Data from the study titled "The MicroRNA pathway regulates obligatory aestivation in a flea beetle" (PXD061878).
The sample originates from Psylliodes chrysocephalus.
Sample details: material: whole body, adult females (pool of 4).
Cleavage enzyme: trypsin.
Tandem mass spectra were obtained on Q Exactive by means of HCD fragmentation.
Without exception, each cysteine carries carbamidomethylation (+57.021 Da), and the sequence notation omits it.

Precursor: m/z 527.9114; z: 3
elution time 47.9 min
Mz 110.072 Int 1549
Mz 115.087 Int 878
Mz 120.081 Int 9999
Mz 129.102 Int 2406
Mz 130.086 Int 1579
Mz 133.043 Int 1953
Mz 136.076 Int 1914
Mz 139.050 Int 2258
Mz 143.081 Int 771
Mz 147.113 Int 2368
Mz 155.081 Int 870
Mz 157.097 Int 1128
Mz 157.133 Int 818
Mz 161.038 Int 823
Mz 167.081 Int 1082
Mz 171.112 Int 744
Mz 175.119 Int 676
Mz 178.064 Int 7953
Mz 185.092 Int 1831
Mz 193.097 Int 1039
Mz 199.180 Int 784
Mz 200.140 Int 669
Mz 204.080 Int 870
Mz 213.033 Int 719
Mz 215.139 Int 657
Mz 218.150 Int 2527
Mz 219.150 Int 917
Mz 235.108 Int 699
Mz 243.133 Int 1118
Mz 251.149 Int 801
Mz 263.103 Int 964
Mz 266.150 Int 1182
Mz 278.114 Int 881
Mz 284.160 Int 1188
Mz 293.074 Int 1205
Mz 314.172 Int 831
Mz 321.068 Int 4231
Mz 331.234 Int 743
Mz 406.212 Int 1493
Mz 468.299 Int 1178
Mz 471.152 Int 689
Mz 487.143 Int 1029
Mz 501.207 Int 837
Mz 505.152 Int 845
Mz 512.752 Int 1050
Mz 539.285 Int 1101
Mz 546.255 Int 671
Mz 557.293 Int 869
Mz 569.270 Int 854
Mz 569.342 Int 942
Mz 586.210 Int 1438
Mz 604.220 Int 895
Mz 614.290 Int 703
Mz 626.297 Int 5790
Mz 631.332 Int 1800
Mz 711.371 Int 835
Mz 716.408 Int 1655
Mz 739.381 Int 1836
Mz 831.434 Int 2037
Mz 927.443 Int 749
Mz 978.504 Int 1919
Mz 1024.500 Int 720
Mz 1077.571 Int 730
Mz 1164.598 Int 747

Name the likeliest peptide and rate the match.
CCPSVFDFTHIAK
Match confidence: 99%

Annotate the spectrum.
110.072 immonium H, 120.081 immonium F, 129.102 y(1)-H2O+, 130.086 y(1)-NH3+, 133.043 a(1)+, 147.113 y(1)+, 157.097 int. PS-CO, 167.081 int. PS-H2O, 185.092 int. PS, 200.140 y(2)-H2O+, 218.150 y(2)+, 235.108 int. FD-CO, 251.149 int. HI, 263.103 int. FD, 266.150 int. PSV-H2O, 284.160 int. PSV, 293.074 a(2)+, 321.068 b(2)+, 331.234 y(3)+, 487.143 b(4)-H2O+, 501.207 int. DFTH, 505.152 b(4)+, 539.285 y(9)++, 546.255 int. PSVFD, 569.342 y(5)+, 586.210 b(5)-H2O+, 604.220 b(5)+, 631.332 y(11)++, 716.408 y(6)+, 831.434 y(7)+, 978.504 y(8)+, 1077.571 y(9)+, 1164.598 y(10)+

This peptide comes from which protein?
phosphoserine transaminase (PSYICH_LOCUS8318, A0A9P0G9T0), residues 221 to 233.

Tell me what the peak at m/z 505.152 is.
Peak m/z 505.152 -> b(4)+: the first 4 residues (CCPS), charge 1+.

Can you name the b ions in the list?
b2, b4 and b5.

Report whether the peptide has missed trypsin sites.
Zero missed sites.